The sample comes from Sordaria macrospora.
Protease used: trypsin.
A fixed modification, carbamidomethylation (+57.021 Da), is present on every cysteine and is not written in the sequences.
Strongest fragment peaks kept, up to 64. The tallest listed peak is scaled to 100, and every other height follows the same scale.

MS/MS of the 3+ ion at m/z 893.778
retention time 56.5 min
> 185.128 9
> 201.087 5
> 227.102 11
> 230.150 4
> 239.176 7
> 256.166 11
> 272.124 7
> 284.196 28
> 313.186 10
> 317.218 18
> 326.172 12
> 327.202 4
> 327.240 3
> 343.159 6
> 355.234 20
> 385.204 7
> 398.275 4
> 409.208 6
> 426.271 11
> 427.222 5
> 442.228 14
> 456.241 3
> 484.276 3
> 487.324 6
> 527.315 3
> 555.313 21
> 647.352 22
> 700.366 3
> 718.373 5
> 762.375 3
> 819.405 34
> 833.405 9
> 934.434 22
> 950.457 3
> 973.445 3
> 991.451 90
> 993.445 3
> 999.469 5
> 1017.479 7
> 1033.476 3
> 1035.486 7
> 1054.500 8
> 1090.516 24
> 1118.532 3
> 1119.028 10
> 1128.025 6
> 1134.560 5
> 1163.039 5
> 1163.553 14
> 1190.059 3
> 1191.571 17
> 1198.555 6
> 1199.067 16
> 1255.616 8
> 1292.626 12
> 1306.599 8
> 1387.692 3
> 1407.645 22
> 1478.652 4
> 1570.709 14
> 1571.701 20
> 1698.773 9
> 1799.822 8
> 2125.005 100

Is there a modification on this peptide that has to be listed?
No modifications to list.

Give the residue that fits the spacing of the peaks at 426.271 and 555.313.
Difference 129.042, in line with glutamate (E) (residue mass 129.043).

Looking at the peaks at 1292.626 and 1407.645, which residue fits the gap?
They sit 115.019 apart, and that matches aspartate (D) (residue mass 115.027).

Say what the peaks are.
{"317.218": "y(3)", "487.324": "y(5)", "647.352": "y(6)", "762.375": "y(7)", "819.405": "y(8)", "934.434": "y(9)", "991.451": "y(10)", "1090.516": "y(11)", "1191.571": "y(12)", "1292.626": "y(13)", "1407.645": "y(14)", "1570.709": "y(15)", "1698.773": "y(16)", "1799.822": "y(17)", "2125.005": "y(20)", "1163.039": "y(22)²⁺", "1198.555": "y(23)²⁺", "284.196": "b(3)", "355.234": "b(4)", "426.271": "b(5)", "555.313": "b(6)", "1387.692": "b(13)", "973.445": "y(10)-H2O", "1054.500": "y(20)-NH3²⁺", "1118.532": "y(21)-H2O²⁺", "1119.028": "y(21)-NH3²⁺", "1190.059": "y(23)-NH3²⁺", "950.457": "b(19)-H2O²⁺", "327.240": "a(4)", "398.275": "a(5)", "527.315": "a(6)", "185.128": "int. IA", "201.087": "int. AE", "227.102": "int. EP", "230.150": "int. TK", "256.166": "int. IAA", "272.124": "int. AAE", "326.172": "int. PEV", "718.373": "int. PEVTKY", "1571.701": "y(15) 13C"}

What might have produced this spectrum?
AVIAAEPEVTKYDTTVGDGDCGIGLK
Probability correct: 0.98
Next best: none close

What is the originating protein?
Dihydroxyacetone kinase (SMACR_02626, A0A8S9A4M4), residues 426 to 451.

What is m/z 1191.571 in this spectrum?
The ion observed at m/z 1191.571 is y(12). It represents the last 12 residues (TVGDGDCGIGLK), charge 1+.

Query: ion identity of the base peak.
m/z 2125.005 is assigned as y(20), that is, the last 20 residues (PEVTKYDTTVGDGDCGIGLK), charge 1+.

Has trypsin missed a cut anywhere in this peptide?
1 left uncut: after K11.